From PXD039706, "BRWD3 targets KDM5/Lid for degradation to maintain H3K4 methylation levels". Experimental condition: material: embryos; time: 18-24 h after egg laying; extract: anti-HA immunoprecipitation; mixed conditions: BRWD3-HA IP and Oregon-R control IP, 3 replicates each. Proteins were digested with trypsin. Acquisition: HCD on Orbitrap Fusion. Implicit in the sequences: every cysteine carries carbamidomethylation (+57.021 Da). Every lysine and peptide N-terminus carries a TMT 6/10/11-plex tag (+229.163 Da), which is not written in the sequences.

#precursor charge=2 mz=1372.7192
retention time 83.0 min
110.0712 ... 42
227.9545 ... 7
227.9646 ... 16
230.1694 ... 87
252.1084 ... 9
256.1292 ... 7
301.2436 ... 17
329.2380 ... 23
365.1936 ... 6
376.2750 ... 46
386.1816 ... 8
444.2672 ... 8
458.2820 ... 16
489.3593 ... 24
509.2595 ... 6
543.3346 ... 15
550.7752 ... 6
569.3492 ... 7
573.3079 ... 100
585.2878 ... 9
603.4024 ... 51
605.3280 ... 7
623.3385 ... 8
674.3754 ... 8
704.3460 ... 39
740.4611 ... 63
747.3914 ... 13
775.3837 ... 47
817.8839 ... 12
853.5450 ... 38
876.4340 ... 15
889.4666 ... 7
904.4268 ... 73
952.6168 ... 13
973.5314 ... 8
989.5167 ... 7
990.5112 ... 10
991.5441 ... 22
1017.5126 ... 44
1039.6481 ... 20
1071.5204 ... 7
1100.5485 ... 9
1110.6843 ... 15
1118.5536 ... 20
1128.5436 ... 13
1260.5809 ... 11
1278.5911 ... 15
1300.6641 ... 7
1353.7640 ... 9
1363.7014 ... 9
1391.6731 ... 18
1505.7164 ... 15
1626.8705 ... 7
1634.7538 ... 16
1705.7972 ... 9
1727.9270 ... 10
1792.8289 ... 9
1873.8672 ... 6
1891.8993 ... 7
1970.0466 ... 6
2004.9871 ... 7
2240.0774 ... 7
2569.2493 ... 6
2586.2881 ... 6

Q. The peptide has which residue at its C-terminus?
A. It is lysine (K).

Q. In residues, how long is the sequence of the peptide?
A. Residue count: 20.

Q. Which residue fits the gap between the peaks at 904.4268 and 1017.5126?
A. The two peaks differ by 113.0858; this matches leucine or isoleucine (L/I), residue mass 113.0841.

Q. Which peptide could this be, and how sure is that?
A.
  VEDMAELTCLNEASVLHNIK [0.99]

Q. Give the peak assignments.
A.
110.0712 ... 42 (immonium H)
227.9545 ... 7 (?)
227.9646 ... 16 (?)
230.1694 ... 87 (intact tag)
252.1084 ... 9 (internal HN)
256.1292 ... 7 (?)
301.2436 ... 17 (a1)
329.2380 ... 23 (b1)
365.1936 ... 6 (internal LHN)
376.2750 ... 46 (y1)
386.1816 ... 8 (?)
444.2672 ... 8 (?)
458.2820 ... 16 (b2)
489.3593 ... 24 (y2)
509.2595 ... 6 (?)
543.3346 ... 15 (?)
550.7752 ... 6 (?)
569.3492 ... 7 (?)
573.3079 ... 100 (b3)
585.2878 ... 9 (?)
603.4024 ... 51 (y3)
605.3280 ... 7 (?)
623.3385 ... 8 (?)
674.3754 ... 8 (?)
704.3460 ... 39 (b4)
740.4611 ... 63 (y4)
747.3914 ... 13 (a5)
775.3837 ... 47 (b5)
817.8839 ... 12 (?)
853.5450 ... 38 (y5)
876.4340 ... 15 (a6)
889.4666 ... 7 (?)
904.4268 ... 73 (b6)
952.6168 ... 13 (y6)
973.5314 ... 8 (?)
989.5167 ... 7 (a7)
990.5112 ... 10 (?)
991.5441 ... 22 (?)
1017.5126 ... 44 (b7)
1039.6481 ... 20 (y7)
1071.5204 ... 7 (b17²⁺)
1100.5485 ... 9 (b8-H2O)
1110.6843 ... 15 (y8)
1118.5536 ... 20 (b8)
1128.5436 ... 13 (b18²⁺)
1260.5809 ... 11 (b9-H2O)
1278.5911 ... 15 (b9)
1300.6641 ... 7 (?)
1353.7640 ... 9 (y10)
1363.7014 ... 9 (?)
1391.6731 ... 18 (b10)
1505.7164 ... 15 (b11)
1626.8705 ... 7 (y12)
1634.7538 ... 16 (b12)
1705.7972 ... 9 (b13)
1727.9270 ... 10 (y13)
1792.8289 ... 9 (b14)
1873.8672 ... 6 (?)
1891.8993 ... 7 (b15)
1970.0466 ... 6 (y15)
2004.9871 ... 7 (b16)
2240.0774 ... 7 (?)
2569.2493 ... 6 (?)
2586.2881 ... 6 (?)

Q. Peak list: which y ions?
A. y1, y2, y3, y4, y5, y6, y7, y8, y10, y12, y13 and y15.

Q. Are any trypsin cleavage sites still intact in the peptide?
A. None.

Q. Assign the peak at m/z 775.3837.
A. The peak at m/z 775.3837 is assigned to b5, which represents the first 5 residues (VEDMA), charge 1+.